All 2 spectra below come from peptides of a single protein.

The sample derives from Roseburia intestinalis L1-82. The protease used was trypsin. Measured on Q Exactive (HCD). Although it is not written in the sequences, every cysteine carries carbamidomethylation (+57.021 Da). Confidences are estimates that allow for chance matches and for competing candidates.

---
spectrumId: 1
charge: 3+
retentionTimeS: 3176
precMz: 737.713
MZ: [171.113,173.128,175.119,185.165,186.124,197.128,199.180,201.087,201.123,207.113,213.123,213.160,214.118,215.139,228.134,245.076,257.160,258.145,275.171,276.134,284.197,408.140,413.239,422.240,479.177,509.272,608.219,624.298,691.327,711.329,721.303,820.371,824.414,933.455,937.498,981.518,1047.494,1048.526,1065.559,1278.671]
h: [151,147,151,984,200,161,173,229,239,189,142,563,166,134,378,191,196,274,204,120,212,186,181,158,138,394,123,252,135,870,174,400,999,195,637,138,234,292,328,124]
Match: VIAEYDEINVQILSDSFQK (99%)
Ion assignments: 824.414: y7; 185.165: a2; 711.329: y6; 937.498: y8; 213.160: b2; 820.371: b7; 509.272: y4; 228.134: int IN; 1065.559: y9; 1048.526: y9-NH3; 258.145: y2-NH3; 624.298: y5; 201.123: int LS; 1047.494: b9; 201.087: int AE; 284.197: b3; 275.171: y2; 186.124: int NV-CO; 257.160: y2-H2O; 933.455: b8; 245.076: int DE; 408.140: int EYD; 413.239: b4; 214.118: int NV; 422.240: y3; 173.128: int LS-CO; 479.177: int AEYD; 691.327: b6; 1278.671: y11; 276.134: int FQ

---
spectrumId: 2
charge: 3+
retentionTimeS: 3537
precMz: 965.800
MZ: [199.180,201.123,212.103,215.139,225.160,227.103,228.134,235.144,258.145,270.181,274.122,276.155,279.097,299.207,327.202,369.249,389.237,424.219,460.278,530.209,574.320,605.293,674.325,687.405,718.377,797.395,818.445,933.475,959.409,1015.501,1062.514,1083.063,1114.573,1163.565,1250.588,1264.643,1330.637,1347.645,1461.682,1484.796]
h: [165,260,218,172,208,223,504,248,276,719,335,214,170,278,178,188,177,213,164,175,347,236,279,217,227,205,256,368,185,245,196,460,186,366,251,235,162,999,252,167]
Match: GLGVDYIIEGGQTMNPSTEDMLNAIEK (99%)
Ion assignments: 1347.645: y12; 270.181: int LGV; 228.134: b3; 933.475: y8; 1163.565: y10; 574.320: y5; 674.325: y12++; 299.207: a4; 258.145: y2-H2O; 818.445: y7; 1461.682: y13; 1250.588: y11; 605.293: b6; 718.377: b7; 212.103: int NP; 687.405: y6; 276.155: y2; 424.219: b5-H2O; 1062.514: y9; 327.202: b4; 389.237: y3; 530.209: int PSTED; 279.097: int DY; 460.278: y4

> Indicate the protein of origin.
DAK2 domain fusion protein YloV (RIL182_01854, C7G7M6).

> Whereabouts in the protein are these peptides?
VIAEYDEINVQILSDSFQK (98-116), GLGVDYIIEGGQTMNPSTEDMLNAIEK (366-392).

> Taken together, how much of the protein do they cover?
Out of 565 residues, 46; that is 8%.